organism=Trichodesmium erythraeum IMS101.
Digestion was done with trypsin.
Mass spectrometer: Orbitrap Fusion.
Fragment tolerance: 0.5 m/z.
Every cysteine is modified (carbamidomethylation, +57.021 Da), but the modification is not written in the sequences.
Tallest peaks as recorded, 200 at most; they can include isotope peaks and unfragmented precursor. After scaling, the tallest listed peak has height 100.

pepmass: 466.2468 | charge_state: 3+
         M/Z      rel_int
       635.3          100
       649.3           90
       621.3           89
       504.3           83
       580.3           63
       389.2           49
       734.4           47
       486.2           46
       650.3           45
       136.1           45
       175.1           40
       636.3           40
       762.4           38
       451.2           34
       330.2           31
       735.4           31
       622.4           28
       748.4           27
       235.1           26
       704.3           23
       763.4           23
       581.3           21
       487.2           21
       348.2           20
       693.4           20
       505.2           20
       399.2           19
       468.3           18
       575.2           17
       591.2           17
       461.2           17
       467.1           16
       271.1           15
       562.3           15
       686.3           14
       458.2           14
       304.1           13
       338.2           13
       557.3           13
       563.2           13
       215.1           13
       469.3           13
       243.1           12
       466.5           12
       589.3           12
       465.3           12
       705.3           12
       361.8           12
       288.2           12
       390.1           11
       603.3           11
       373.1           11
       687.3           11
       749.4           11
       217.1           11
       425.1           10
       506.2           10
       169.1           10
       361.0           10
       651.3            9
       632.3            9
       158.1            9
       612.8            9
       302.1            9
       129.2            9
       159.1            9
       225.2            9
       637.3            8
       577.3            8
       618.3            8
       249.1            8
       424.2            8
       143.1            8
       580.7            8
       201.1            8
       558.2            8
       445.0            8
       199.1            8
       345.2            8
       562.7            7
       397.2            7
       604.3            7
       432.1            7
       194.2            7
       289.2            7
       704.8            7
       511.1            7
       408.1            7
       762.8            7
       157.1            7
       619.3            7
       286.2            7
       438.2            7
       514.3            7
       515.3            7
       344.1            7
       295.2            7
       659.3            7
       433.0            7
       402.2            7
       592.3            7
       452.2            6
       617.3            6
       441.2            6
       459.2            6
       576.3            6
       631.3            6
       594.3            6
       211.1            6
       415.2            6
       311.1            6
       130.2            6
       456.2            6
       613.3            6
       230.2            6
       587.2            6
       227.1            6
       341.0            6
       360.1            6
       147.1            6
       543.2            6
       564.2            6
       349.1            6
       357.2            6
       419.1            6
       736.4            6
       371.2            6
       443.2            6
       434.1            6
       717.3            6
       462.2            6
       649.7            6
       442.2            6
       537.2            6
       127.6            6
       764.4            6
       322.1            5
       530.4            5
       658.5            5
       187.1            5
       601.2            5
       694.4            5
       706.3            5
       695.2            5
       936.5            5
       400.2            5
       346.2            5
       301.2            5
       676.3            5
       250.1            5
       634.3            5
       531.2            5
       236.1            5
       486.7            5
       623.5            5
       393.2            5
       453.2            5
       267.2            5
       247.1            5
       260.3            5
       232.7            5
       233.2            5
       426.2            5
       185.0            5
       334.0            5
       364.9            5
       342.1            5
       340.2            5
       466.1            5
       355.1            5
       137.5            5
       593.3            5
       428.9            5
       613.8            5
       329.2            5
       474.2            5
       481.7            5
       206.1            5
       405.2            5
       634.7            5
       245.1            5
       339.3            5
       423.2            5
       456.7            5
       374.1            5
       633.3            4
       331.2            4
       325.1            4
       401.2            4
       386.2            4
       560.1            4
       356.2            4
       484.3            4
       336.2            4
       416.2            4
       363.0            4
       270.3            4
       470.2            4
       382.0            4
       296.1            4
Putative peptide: RLESYLMDTIR (very strong, 99%)
Modified residues: none
Elemental formula: C60H101N17O19S
Calculated mass: 1395.7180 Da
Precursor mass error: +0.4 ppm
Cleavages seen: 9 of 10
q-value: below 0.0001
Stretches of unproven order: L2-E3
Assigned peaks: y1 +R at 175.1, y2 +I at 288.2, y3 +T at 389.2, y4 +D at 504.3, y5 +M at 635.3, y6 +L at 748.4, y10(2+) at 621.3, b3 +RLE at 399.2, b4 +S at 486.2, b5 +Y at 649.3, b6 +L at 762.4, y1-NH3 at 158.1, y2-NH3 at 271.1, b4-H2O at 468.3, a4 at 458.2, imm(Y) at 136.1, y3 M+1 at 390.1, b3 M+1 at 400.2, y4 M+1 at 505.2, y5 M+1 at 636.3, y6 M+1 at 749.4